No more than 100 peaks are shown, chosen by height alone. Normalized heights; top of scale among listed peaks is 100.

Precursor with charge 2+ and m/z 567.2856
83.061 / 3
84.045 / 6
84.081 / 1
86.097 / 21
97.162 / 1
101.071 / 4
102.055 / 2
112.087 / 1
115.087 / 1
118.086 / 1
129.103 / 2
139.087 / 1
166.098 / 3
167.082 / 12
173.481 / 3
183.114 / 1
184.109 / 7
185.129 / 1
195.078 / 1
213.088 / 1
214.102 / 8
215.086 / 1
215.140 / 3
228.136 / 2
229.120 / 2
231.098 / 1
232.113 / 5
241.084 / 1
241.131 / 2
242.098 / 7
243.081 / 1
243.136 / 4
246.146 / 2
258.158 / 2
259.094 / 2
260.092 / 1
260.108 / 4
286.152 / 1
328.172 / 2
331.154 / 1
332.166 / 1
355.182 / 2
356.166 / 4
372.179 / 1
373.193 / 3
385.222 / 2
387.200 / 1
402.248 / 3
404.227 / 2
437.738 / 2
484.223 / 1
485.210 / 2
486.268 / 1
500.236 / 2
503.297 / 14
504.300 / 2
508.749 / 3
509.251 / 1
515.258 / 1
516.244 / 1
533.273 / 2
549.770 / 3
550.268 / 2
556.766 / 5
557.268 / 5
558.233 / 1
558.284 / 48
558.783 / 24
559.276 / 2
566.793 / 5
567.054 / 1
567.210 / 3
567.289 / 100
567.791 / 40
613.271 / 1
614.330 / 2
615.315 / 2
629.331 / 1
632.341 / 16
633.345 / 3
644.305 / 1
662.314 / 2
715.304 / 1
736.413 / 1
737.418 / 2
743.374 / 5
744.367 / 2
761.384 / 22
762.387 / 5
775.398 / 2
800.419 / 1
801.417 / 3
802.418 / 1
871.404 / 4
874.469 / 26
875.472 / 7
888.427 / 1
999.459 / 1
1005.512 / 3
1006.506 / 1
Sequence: QMLEETRQV
ID confidence: 0.99
Mods: none
Formula: C46H80N14O17S
Monoisotopic mass: 1132.5547 Da
Precursor error: +1.8 ppm
Intensity explained: 81%
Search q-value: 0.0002
Organism: Homo sapiens
Order not fixed by the main ion series: none
Annotation:
118.086 → y1
246.146 → y2
402.248 → y3
503.297 → y4
632.341 → y5
761.384 → y6
874.469 → y7
437.738 → y7++
1005.512 → y8
260.108 → b2
373.193 → b3
888.427 → b7
508.749 → b8++
228.136 → y2-H2O
229.120 → y2-NH3
385.222 → y3-NH3
486.268 → y4-NH3
614.330 → y5-H2O
615.315 → y5-NH3
743.374 → y6-H2O
242.098 → b2-H2O
243.081 → b2-NH3
355.182 → b3-H2O
356.166 → b3-NH3
484.223 → b4-H2O
485.210 → b4-NH3
613.271 → b5-H2O
715.304 → b6-NH3
871.404 → b7-NH3
999.459 → b8-NH3
500.236 → b8-NH3++
101.071 → a1
232.113 → a2
558.284 → precursor-H2O++
567.289 → precursor++
213.088 → internal-ET-H2O
215.140 → internal-LE-CO
231.098 → internal-ET
241.084 → internal-EE-H2O
243.136 → internal-LE
258.158 → internal-TR
259.094 → internal-EE
372.179 → internal-LEE
387.200 → internal-ETR
515.258 → internal-ETRQ
516.244 → internal-EETR
84.045 → imm E-H2O
86.097 → imm L/I
102.055 → imm E
112.087 → imm R-NH3
504.300 → y4 isotope
509.251 → b8++ isotope
558.783 → precursor-H2O++ isotope
567.791 → precursor++ isotope
633.345 → y5 isotope
762.387 → y6 isotope
875.472 → y7 isotope
1006.506 → y8 isotope

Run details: Species of origin: Homo sapiens. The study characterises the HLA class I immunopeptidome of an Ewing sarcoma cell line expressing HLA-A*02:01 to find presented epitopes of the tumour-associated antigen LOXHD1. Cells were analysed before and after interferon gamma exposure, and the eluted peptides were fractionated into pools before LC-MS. Experimental condition: run type: fraction series; strain: SK-N-MC expressing HLA-A*02:01; material: cells; health: Ewing sarcoma; treatment: interferon gamma; dose: 100 IU/mL; time: 24 h; extract: HLA class I peptides (bb7.2 immunoprecipitation); fraction: 3. Protease: none. The peptide ions were fragmented by HCD; the mass spectrometer was Orbitrap Fusion.